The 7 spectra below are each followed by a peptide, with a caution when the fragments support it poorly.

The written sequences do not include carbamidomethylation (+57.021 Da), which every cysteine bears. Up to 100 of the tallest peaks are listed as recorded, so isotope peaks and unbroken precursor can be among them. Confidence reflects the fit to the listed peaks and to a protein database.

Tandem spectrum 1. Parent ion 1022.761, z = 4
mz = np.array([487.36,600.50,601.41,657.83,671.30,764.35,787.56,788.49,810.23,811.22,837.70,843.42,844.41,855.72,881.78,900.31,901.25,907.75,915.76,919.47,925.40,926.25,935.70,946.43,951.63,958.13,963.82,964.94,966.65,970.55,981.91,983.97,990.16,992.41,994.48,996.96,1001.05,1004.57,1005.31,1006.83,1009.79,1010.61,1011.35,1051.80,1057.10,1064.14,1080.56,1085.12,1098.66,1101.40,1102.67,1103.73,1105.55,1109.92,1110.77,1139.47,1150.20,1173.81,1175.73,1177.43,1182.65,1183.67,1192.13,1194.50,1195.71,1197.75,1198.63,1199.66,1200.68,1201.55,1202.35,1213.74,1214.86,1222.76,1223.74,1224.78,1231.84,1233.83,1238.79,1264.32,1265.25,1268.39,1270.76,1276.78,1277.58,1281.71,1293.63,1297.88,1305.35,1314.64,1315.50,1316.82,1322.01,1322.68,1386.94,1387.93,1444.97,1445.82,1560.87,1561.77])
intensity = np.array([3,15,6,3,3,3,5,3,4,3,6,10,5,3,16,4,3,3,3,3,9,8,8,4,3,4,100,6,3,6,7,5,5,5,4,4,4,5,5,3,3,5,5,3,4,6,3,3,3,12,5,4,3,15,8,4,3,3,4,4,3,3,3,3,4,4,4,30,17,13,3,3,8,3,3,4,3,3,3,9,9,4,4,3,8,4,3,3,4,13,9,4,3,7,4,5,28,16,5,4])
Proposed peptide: IPGAQVEINEFKAEFEKGDDPLVDMDPSDINSVAGVLK as its M+1 isotope
How sure: 0.80
Peak labels: 487.36 -> y_5 | 600.50 -> y_12++ | 787.56 -> y_8 | 788.49 -> y_8 isotope | 843.42 -> b_23+++ | 881.78 -> b_24+++ | 925.40 -> b_25+++ | 935.70 -> y_18++ | 963.82 -> b_26+++ or y_27+++ | 1102.67 -> y_11 | 1103.73 -> y_11 isotope | 1109.92 -> b_20++ | 1199.66 -> y_12 | 1200.68 -> y_12 isotope | 1214.86 -> b_22++ | 1264.32 -> b_23++ | 1314.64 -> y_13 | 1315.50 -> y_13 isotope | 1444.97 -> b_26++ | 1560.87 -> y_15 | 1561.77 -> y_15 isotope

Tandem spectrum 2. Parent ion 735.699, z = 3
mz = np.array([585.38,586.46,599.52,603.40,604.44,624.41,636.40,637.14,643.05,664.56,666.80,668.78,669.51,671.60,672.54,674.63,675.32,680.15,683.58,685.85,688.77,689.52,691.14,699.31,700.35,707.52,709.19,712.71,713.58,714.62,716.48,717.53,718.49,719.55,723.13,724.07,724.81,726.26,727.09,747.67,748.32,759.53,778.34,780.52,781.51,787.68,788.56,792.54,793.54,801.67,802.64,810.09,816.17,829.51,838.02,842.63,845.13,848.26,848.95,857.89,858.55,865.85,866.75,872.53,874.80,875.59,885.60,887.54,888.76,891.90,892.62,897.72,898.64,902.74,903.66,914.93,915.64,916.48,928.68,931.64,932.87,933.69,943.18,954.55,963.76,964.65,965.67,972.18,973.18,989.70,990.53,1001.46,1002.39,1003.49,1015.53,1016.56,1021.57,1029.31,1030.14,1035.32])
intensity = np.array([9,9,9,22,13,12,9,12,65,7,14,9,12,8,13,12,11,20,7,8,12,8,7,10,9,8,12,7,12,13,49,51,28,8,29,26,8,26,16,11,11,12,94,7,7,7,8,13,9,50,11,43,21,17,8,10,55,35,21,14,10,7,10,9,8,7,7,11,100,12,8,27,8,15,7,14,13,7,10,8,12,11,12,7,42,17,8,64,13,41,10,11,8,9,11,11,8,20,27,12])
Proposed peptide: FN[Deamidated]NNLEEAEKWLIEQAQK
How sure: 0.60
Also possible: FNN[Deamidated]NLEEAEKWLIEQAQK (0.25); FNNN[Deamidated]LEEAEKWLIEQAQK (0.10)
Positional isomers that this scan does not fully resolve.
Peak labels (top candidate): 603.40 -> y_5 | 637.14 -> y_10++ | 672.54 -> y_11++ | 716.48 -> y_6 | 801.67 -> y_13++ | 829.51 -> y_7 | 972.18 -> y_16++ | 1015.53 -> y_8

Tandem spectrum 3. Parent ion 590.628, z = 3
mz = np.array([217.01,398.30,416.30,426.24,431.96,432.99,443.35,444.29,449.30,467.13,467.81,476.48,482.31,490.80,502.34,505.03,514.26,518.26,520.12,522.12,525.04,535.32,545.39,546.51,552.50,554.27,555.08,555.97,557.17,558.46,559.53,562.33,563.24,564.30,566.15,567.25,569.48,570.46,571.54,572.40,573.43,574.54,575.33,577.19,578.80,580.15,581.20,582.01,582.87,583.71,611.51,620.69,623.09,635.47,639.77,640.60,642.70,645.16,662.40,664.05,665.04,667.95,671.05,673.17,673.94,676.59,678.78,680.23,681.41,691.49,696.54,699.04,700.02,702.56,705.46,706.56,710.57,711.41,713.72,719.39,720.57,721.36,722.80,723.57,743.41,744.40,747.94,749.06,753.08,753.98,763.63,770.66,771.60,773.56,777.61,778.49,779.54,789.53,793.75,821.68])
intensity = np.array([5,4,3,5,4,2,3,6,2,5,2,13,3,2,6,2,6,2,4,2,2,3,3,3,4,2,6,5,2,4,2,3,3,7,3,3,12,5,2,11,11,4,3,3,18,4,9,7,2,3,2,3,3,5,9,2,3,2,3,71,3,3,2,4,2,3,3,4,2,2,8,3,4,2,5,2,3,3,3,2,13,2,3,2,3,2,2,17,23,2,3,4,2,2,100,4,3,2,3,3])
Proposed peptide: N[Deamidated]QKAGIMSSVGPEWHK
How sure: 0.70
Also possible: NQ[Deamidated]KAGIMSSVGPEWHK (0.25)
Positional isomers that this scan does not fully resolve.
Peak labels (top candidate): 581.20 -> y_4-H2O | 664.05 -> y_12++ | 696.54 -> y_5 | 753.08 -> y_6 | 753.98 -> y_6 isotope

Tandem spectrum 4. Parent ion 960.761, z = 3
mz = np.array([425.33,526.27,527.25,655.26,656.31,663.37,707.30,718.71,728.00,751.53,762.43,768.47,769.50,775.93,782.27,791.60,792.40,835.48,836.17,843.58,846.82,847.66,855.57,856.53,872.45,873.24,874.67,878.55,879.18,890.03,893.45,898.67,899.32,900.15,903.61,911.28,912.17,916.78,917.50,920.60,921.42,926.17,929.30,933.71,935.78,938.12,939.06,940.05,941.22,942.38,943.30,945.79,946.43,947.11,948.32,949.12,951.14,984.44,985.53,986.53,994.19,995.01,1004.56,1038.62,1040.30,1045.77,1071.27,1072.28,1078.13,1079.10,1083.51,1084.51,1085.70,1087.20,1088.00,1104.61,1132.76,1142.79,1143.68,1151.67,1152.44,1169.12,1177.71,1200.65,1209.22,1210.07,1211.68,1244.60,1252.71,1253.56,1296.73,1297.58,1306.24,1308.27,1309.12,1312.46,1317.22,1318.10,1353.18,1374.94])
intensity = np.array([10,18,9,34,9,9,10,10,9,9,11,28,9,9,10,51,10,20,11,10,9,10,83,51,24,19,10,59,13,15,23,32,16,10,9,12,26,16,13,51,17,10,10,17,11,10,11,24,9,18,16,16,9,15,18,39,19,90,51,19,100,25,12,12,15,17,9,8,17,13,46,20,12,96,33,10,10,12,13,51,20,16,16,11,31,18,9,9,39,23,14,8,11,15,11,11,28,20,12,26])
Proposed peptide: MDESDEWFEEKQNQVESLETHLR as its M+1 isotope
How sure: 0.85
Also possible: MDESDEWFEEKQ[Deamidated]NQVESLETHLR (0.05)
The 1 Da shift has two readings: isotope or deamidation.
Modified residues: none
Peak labels (top candidate): 425.33 -> y_3 | 526.27 -> y_4 | 527.25 -> y_4 isotope | 655.26 -> y_5 | 656.31 -> y_5 isotope | 663.37 -> y_11++ | 768.47 -> y_6 | 769.50 -> y_6 isotope | 791.60 -> y_13++ | 855.57 -> y_7 or y_14++ | 878.55 -> y_21+++ | 898.67 -> b_14++ | 920.60 -> y_15++ | 948.32 -> b_15++ | 984.44 -> y_8 | 985.53 -> y_8 isotope | 994.19 -> y_16++ | 1040.30 -> b_8 | 1083.51 -> y_9 | 1084.51 -> y_9 isotope | 1087.20 -> y_17++ | 1151.67 -> y_18++ | 1177.71 -> b_19++ | 1209.22 -> y_19++ | 1211.68 -> y_10 | 1252.71 -> y_20++ | 1296.73 -> b_21++ | 1317.22 -> y_21++ | 1353.18 -> b_22++

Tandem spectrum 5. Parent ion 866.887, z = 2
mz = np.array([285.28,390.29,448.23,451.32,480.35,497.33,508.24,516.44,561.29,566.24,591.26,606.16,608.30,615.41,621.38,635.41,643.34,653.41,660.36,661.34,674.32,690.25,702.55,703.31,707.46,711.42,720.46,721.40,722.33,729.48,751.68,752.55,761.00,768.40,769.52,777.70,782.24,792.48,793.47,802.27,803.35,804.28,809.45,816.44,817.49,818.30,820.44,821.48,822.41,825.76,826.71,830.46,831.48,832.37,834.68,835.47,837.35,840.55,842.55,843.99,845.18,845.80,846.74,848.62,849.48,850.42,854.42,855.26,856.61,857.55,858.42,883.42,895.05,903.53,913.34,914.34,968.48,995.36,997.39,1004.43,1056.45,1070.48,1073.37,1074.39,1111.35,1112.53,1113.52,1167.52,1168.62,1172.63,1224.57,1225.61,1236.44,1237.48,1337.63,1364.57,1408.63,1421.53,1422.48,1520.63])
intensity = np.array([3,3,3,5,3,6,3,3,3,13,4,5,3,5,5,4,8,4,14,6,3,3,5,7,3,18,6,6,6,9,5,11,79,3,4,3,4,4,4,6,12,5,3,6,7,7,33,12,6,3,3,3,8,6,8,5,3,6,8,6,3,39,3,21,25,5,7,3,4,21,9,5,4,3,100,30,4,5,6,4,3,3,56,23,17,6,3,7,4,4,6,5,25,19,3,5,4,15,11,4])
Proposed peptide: YCALLNNYNSENEK as its M+1 isotope
How sure: 0.90
Modified residues: only the fixed ones; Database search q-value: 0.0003; Source protein: NOL1/NOP2/Sun domain family member 4 (A0A8W8JCZ5)
Peak labels: 390.29 -> y_3 | 480.35 -> a_4 | 508.24 -> b_4 | 606.16 -> y_5 | 621.38 -> b_5 | 660.36 -> y_11-H2O++ | 703.31 -> y_6-NH3 | 707.46 -> a_6 | 720.46 -> y_6 | 831.48 -> b_7-H2O | 849.48 -> b_7 | 850.42 -> b_7 isotope | 857.55 -> p-H2O++ | 883.42 -> y_7 | 995.36 -> b_8-NH3 | 997.39 -> y_8 | 1111.35 -> y_9 | 1112.53 -> y_9 isotope | 1224.57 -> y_10 | 1225.61 -> y_10 isotope | 1337.63 -> y_11 | 1408.63 -> y_12

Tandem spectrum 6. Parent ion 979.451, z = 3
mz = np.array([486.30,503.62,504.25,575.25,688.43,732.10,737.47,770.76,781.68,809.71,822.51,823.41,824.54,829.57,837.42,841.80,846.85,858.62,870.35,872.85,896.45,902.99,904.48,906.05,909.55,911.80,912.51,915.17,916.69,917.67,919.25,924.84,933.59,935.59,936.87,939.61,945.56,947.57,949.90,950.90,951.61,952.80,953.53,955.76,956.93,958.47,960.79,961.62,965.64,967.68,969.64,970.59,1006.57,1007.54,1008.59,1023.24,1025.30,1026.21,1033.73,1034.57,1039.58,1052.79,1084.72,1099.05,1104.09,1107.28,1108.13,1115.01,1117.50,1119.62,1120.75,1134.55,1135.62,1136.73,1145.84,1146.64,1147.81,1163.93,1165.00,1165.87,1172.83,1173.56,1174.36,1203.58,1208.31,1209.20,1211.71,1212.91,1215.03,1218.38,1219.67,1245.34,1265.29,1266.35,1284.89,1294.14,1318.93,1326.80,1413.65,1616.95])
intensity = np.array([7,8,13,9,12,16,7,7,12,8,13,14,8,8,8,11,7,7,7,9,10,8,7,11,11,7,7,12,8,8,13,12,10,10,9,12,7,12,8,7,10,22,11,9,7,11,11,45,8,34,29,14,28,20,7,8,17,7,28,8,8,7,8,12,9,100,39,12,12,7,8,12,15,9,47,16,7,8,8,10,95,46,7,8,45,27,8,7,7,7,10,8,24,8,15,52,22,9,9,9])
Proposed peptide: YGEGNAMFQTCDVSLQQPMENLFKK as its M+1 isotope
How sure: 0.70
Also possible: YGEGNAMFQTCDVSLQQ[Deamidated]PMENLFKK (0.10); YGEGNAMFQTCDVSLQQPMEN[Deamidated]LFKK (0.05); YGEGNAMFQ[Deamidated]TCDVSLQQPMENLFKK (0.05)
The 1 Da shift has two readings: isotope or deamidation.
Peak labels (top candidate): 504.25 -> b_5-NH3 or y_8++ | 575.25 -> b_6-NH3 | 732.10 -> y_12++ | 737.47 -> b_13++ | 781.68 -> y_13++ | 837.42 -> b_15++ | 870.35 -> b_8 | 906.05 -> y_23+++ | 909.55 -> y_7 | 919.25 -> y_15++ | 965.64 -> b_17++ | 969.64 -> y_16++ | 1006.57 -> y_8 | 1007.54 -> y_8 isotope | 1033.73 -> y_17++ | 1107.28 -> y_18++ | 1117.50 -> y_9-NH3 | 1134.55 -> y_9 | 1172.83 -> y_19++ | 1208.31 -> y_20++ | 1265.29 -> y_21++

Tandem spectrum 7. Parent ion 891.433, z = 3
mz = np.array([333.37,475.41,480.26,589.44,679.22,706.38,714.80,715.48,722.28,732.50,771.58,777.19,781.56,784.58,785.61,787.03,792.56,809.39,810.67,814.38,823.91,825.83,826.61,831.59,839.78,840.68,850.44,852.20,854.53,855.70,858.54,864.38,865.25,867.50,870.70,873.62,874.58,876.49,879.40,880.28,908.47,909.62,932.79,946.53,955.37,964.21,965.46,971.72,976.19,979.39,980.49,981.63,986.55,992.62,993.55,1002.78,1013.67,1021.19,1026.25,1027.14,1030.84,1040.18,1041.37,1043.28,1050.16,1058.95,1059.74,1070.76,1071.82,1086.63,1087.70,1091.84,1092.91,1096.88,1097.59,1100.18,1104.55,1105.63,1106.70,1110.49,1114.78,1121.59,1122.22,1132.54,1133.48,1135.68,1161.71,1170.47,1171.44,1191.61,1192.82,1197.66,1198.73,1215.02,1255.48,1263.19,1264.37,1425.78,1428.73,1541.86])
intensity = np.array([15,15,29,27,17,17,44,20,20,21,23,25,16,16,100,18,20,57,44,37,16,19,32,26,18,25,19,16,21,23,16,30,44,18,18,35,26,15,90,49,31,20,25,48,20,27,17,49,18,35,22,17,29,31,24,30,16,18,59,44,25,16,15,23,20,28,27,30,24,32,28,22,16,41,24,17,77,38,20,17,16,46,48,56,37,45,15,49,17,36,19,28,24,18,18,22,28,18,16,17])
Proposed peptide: DGVLKPTQMGTQ[Deamidated]SMSMAVSELFWK
How sure: 0.45
Also possible: DGVLKPTQ[Deamidated]MGTQSMSMAVSELFWK (0.35); DGVLKPTQMGTQSMSMAVSELFWK as its M+1 isotope (0.10)
Peak labels (top candidate): 480.26 -> y_3 | 722.28 -> y_5 | 809.39 -> y_6 | 908.47 -> y_7 | 909.62 -> y_7 isotope | 932.79 -> b_18++ | 976.19 -> b_19++ | 979.39 -> y_8 | 980.49 -> y_8 isotope | 1096.88 -> b_21++ | 1110.49 -> y_9 | 1170.47 -> b_22++ | 1197.66 -> y_10 | 1198.73 -> y_10 isotope

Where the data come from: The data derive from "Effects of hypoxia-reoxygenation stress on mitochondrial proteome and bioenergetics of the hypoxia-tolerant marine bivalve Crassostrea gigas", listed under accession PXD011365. The sample under study is from Magallana gigas. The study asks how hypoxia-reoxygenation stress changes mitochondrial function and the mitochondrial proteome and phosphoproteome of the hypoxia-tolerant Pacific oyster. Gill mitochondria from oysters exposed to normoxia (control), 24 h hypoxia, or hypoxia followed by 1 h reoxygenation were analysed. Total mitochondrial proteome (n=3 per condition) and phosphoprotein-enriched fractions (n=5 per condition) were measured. The proteins underwent trypsin digestion. The fragment scans are low resolution (about ±0.5 m/z).